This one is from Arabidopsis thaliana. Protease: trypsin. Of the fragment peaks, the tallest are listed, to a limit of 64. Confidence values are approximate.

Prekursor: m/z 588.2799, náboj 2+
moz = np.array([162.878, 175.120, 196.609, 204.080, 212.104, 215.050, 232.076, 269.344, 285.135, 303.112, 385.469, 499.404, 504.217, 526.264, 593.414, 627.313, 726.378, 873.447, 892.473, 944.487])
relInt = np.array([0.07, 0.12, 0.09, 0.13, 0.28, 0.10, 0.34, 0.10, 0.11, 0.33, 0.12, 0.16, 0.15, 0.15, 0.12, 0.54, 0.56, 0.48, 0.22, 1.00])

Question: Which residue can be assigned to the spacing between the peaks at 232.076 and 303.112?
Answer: Difference 71.036, in line with alanine (A) (residue mass 71.037).

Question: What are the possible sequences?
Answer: AC(+57.02)AFVTYTSR - 0.99

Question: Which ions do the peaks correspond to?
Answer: y1 = 175.120; a2 = 204.080; b2 = 232.076; b3 = 303.112; y4 = 526.264; y5 = 627.313; y6 = 726.378; y7 = 873.447; y8 = 944.487

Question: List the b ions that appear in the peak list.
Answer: b2 and b3.

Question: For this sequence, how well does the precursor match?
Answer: Since the calculated m/z is 588.2793, the error works out to +1.0 ppm.

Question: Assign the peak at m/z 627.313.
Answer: m/z 627.313 is y5: the last 5 residues (TYTSR), charge 1+.